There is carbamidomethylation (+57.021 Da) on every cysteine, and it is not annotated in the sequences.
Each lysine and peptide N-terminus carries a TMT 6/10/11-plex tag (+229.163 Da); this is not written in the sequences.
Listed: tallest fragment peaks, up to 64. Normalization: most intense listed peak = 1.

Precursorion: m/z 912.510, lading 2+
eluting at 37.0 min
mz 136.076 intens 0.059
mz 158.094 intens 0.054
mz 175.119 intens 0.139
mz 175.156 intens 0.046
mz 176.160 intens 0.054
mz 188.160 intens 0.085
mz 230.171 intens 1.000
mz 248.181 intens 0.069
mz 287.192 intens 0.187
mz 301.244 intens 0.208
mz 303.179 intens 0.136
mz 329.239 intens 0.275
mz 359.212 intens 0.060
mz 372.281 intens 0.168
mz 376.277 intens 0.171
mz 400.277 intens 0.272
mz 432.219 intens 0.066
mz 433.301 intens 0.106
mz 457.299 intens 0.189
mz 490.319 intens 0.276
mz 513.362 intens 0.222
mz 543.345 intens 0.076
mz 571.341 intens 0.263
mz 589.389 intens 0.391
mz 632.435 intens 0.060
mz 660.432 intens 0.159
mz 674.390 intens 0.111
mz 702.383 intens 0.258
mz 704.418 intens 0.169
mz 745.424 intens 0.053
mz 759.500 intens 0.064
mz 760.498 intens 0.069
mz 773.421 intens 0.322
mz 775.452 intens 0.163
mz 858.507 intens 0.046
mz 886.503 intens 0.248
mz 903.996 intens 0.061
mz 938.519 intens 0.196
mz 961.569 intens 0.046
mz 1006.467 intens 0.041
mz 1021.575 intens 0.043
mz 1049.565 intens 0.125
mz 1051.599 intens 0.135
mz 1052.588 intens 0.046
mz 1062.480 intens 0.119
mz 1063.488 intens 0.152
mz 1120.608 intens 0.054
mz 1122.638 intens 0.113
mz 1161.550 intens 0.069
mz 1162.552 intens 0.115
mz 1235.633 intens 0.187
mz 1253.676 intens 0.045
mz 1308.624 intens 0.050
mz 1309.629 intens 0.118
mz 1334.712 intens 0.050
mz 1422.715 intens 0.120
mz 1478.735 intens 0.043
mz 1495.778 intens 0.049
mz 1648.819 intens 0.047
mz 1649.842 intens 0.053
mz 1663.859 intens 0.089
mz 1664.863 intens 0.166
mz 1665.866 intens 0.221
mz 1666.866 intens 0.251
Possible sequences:
  VQNMALYADVGGK | confident
Mods: only the fixed ones
Formula: C75[13C]8H136N18[15N]2O23S
Theoretical neutral mass: 1823.0017 Da
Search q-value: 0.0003
Source protein: Translocon-associated protein subunit delta (SSR4, P51571)
Location: 61-73
Observed mass: 1823.005 Da
Peak assignments: imm. Y 136.08; intact tag 230.17; a1 301.24; b1 329.24; y1 376.28; y2 433.30; b2 457.30; y3 490.32; a3 543.35; b3 571.34; y4 589.39; a4 674.39; b4 702.38; y5 704.42; a5 745.42; b5 773.42; y6 775.45; a6 858.51; b6 886.50; precursor-NH3++ 904.00; y7 938.52; a7 1021.58; b7 1049.57; y8 1051.60; b8 1120.61; y9 1122.64; b9 1235.63; y10 1253.68; b10 1334.71; y12 1495.78

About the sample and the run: Source organism: Homo sapiens. Sample conditions: run type: fraction series; material: synovial tissue; mixed groups: rheumatoid arthritis pools and osteoarthritis pools; extract: high pH reversed-phase peptide fraction. Peptides were generated by digestion with trypsin. MS/MS on Q Exactive, fragmentation by HCD.